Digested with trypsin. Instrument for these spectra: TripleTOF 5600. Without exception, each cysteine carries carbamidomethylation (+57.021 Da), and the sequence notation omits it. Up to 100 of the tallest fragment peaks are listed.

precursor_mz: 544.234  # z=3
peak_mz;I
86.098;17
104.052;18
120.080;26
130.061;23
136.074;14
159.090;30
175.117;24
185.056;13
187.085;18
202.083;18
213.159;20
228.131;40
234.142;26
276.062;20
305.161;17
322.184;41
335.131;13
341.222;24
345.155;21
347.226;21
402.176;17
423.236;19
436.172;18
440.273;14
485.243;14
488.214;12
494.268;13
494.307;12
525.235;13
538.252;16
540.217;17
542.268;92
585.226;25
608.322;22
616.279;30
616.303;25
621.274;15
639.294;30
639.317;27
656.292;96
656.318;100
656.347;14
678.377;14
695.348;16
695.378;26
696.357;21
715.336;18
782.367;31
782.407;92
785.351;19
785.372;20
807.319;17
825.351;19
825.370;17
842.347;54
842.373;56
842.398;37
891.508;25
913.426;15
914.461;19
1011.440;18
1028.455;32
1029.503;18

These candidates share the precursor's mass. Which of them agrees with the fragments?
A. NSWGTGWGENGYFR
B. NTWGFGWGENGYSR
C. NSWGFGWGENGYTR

Pick A, NSWGTGWGENGYFR. Totals of matched b and y ions: 9 for A, 2 for B and 2 for C.

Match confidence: confident, 99%
Peak annotations: y1 +R at 175.117, y2 +F at 322.184, y3 +Y at 485.243, y4 +G at 542.268, y5 +N at 656.318, y6 +E at 785.351, y7 +G at 842.373, y8 +W at 1028.455, b2 +NS at 202.083, y2-NH3 at 305.161, y4-NH3 at 525.235, y5-NH3 at 639.294, y7-NH3 at 825.351, y8-NH3 at 1011.440, b2-NH3 at 185.056, b6-H2O at 585.226, internal NGY at 335.131, internal WGT at 345.155, internal WGTG at 402.176, imm F at 120.080, imm Y at 136.074, imm W at 159.090